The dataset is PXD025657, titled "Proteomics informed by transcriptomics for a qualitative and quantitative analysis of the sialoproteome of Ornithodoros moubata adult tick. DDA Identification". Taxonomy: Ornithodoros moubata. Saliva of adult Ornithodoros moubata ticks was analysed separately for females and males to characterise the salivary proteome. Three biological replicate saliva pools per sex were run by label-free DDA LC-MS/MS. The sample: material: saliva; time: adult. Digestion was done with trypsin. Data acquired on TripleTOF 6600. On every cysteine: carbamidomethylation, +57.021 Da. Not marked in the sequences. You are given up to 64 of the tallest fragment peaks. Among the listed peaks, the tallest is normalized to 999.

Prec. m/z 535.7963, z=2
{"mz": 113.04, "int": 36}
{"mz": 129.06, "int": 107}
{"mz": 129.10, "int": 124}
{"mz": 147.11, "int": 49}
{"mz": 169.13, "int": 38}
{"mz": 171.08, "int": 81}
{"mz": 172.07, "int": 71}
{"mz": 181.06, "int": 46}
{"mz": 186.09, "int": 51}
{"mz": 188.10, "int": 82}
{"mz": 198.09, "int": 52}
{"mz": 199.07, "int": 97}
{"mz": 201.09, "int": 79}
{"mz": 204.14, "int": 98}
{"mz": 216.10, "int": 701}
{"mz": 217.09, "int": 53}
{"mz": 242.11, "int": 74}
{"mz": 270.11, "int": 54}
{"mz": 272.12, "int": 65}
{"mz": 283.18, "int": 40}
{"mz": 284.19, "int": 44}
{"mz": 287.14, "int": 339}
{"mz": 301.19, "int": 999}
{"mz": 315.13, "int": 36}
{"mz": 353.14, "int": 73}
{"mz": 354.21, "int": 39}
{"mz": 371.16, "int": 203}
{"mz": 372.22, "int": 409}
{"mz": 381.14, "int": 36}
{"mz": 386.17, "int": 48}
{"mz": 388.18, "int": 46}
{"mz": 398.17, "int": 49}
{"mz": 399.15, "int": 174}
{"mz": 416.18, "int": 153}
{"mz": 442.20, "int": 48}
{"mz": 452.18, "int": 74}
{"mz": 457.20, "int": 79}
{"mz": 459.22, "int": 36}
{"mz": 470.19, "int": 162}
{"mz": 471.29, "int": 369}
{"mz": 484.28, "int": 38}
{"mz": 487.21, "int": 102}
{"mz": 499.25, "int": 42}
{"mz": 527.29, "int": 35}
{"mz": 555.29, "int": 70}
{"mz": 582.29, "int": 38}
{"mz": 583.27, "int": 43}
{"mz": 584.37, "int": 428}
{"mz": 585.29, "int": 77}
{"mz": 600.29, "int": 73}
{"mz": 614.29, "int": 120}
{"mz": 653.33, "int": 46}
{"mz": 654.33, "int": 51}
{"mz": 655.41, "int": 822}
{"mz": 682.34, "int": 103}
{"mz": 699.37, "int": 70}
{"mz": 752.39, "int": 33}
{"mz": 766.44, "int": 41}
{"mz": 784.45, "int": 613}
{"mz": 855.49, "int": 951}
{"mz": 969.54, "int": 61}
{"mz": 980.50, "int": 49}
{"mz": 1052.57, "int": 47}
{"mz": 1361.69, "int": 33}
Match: TNAEAIVAPGK
How sure: almost certain
Elemental formula: C46H79N13O16
Theoretical neutral mass: 1069.5768 Da
Error: +1.2 ppm
Intensity explained: 82%
Backbone bonds with an ion: 10 of 10
Protein: Fructose-bisphosphate aldolase (A0A1Z5LFF1)
Measured neutral mass: 1069.578 Da
Order not fixed by the main ion series: none
Peak identities:
301.19 y3
855.49 y9
655.41 y7
216.10 b2
784.45 y8
584.37 y6
372.22 y4
471.29 y5
287.14 b3
399.15 b4-NH3
470.19 b5-NH3
416.18 b4
129.10 y1-H2O
682.34 b7-NH3
487.21 b5
204.14 y2
199.07 b2-NH3
188.10 a2
201.09 AE internal
600.29 b6
699.37 b7
272.12 AEA internal
969.54 y10
270.11 b3-NH3
198.09 b2-H2O
186.09 NA internal
398.17 b4-H2O
147.11 y1
386.17 NAEA internal
583.27 b6-NH3
766.44 y8-H2O
283.18 y3-H2O
354.21 y4-H2O
582.29 b6-H2O
459.22 a5
315.13 NAE internal
527.29 parent-NH3++
752.39 b8-H2O